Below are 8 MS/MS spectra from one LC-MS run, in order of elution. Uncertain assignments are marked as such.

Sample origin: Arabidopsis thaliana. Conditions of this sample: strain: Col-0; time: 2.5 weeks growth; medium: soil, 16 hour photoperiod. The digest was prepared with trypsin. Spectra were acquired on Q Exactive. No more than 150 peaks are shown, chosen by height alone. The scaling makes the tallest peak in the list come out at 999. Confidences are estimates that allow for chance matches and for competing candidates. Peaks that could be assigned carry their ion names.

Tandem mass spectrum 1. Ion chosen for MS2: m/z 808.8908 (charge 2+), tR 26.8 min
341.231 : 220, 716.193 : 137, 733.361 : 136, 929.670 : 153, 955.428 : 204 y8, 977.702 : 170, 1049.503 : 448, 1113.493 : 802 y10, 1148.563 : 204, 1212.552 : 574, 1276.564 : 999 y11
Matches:
1. AVAVYGTSAM(diox)QEMVK (20%)
2. AVAVYGTSAMQEM(diox)VK (15%)
Precursor neutral mass: 1615.767 Da

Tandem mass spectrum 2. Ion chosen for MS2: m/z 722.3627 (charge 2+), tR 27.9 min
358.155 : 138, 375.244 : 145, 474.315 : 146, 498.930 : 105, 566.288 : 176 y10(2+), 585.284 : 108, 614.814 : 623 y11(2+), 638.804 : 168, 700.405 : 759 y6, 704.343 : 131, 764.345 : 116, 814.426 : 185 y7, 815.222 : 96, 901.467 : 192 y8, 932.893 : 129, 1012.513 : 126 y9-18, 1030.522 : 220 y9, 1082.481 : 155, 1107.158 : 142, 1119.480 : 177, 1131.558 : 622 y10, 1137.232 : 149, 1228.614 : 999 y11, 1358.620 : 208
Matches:
1. TNPTT(fo)SNPEVSIR (80%)
2. TNPTTS(fo)NPEVSIR (5%)
Precursor neutral mass: 1442.711 Da

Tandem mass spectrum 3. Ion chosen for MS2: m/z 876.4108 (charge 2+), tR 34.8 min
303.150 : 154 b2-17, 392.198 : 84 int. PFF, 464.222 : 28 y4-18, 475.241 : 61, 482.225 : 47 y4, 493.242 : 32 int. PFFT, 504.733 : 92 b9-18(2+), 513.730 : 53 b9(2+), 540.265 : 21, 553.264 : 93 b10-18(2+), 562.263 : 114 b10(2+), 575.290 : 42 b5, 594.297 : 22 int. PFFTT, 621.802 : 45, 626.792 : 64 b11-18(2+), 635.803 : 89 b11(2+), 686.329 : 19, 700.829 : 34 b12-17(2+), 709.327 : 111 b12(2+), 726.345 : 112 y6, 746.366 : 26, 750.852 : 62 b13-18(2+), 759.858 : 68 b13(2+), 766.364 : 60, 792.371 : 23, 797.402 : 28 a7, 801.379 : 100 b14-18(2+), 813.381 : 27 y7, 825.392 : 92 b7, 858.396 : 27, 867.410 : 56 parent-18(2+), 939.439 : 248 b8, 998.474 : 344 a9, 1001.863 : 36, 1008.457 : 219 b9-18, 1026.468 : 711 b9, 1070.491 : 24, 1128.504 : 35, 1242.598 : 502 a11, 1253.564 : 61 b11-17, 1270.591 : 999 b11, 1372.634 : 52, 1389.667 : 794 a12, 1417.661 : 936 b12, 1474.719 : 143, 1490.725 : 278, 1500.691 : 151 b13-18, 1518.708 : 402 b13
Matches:
1. YRPASSYNSPFFTTN (99%)
Precursor error: +6.8 ppm
Bond coverage: 8 of 14
Precursor neutral mass: 1750.807 Da
Residues whose order the peaks leave open: Y1-S5, S6-Y7, T14-N15

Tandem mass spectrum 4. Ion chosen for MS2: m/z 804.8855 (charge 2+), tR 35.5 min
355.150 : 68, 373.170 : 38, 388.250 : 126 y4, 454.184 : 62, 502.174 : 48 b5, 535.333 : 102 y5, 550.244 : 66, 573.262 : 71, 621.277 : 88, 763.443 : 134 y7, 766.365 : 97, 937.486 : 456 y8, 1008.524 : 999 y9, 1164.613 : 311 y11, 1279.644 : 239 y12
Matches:
1. AEEDGVAC(pam)VEFIAGK (90%)
Precursor error: +3.9 ppm
Bond coverage: 8 of 14
Precursor neutral mass: 1607.756 Da
Residues whose order the peaks leave open: A1-E3, V9-E10, I12-K15

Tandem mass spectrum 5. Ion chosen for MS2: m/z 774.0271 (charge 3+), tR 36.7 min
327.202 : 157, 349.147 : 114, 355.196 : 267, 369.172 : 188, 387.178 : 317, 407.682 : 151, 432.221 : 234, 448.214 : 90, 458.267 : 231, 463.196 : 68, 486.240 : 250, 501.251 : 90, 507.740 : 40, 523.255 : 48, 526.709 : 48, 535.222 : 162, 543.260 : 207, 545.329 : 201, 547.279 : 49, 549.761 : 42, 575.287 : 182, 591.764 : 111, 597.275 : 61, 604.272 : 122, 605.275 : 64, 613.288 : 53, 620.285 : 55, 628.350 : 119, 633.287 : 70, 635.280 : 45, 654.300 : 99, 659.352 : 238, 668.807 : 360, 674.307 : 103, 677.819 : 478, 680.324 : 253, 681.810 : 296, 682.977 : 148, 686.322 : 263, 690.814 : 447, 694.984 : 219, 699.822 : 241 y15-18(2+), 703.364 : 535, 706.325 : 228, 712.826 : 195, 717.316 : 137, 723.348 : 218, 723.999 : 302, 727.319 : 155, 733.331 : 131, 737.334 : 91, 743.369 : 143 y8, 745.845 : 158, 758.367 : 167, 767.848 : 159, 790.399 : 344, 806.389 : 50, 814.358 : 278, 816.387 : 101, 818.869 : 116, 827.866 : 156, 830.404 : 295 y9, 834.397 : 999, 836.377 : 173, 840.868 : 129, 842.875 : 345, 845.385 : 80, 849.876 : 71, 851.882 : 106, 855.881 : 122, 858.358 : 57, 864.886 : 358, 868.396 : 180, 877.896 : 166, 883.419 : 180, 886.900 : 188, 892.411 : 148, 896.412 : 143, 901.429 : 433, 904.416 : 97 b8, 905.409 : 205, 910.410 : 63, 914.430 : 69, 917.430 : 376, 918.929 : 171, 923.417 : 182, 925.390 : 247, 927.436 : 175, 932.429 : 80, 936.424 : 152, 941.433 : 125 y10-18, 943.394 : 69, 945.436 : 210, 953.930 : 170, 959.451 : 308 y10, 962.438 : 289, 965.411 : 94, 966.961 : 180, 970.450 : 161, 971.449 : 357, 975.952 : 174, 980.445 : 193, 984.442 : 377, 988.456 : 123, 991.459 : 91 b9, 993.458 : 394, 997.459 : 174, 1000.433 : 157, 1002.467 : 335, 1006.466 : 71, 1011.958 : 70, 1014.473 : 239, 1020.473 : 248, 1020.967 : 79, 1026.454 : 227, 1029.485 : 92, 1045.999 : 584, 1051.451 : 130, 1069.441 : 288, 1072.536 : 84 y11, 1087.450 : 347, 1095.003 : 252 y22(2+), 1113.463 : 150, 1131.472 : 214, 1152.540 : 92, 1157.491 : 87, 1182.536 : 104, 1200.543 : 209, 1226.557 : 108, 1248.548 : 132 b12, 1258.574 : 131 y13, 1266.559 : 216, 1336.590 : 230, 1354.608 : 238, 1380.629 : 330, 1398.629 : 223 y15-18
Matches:
1. MGINPIMM(ox)SAGELESGNAGEPAK (20%)
2. MGINPIM(ox)MSAGELESGNAGEPAK (15%)
Precursor neutral mass: 2319.059 Da

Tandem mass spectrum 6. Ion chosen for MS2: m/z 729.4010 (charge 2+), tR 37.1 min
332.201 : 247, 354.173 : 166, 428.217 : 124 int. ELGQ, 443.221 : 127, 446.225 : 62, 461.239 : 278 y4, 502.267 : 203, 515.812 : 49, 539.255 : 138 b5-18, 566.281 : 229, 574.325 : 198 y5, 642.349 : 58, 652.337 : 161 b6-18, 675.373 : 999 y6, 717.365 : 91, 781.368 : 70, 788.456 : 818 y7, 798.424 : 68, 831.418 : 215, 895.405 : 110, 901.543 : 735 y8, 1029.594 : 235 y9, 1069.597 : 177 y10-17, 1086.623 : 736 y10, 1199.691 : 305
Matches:
1. EELGQLITLEQGK (99%)
Precursor error: +6.9 ppm
Bond coverage: 7 of 12
Precursor neutral mass: 1456.787 Da
Residues whose order the peaks leave open: E1-L3, E10-K13

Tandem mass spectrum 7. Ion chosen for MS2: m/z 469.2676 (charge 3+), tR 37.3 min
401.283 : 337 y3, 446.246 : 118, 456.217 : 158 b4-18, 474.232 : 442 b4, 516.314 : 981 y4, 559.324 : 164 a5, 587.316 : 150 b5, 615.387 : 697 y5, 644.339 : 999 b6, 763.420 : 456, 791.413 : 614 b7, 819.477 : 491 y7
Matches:
1. RESTLGFVDLLR (99%)
Precursor error: +6.0 ppm
Bond coverage: 6 of 11
Precursor neutral mass: 1404.781 Da
Residues whose order the peaks leave open: R1-T4, L10-R12

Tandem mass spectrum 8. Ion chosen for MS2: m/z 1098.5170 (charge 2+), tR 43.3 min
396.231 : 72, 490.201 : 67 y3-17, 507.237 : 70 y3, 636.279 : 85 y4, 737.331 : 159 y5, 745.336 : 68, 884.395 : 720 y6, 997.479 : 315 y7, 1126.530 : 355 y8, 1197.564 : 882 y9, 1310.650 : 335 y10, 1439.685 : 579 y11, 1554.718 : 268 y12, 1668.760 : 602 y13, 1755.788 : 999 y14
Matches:
1. NVGGLSNDELAEIFTEW(diox)NR (85%)
Precursor error: +2.9 ppm
Bond coverage: 12 of 18
Precursor neutral mass: 2195.019 Da
Residues whose order the peaks leave open: N1-L5, W17-R19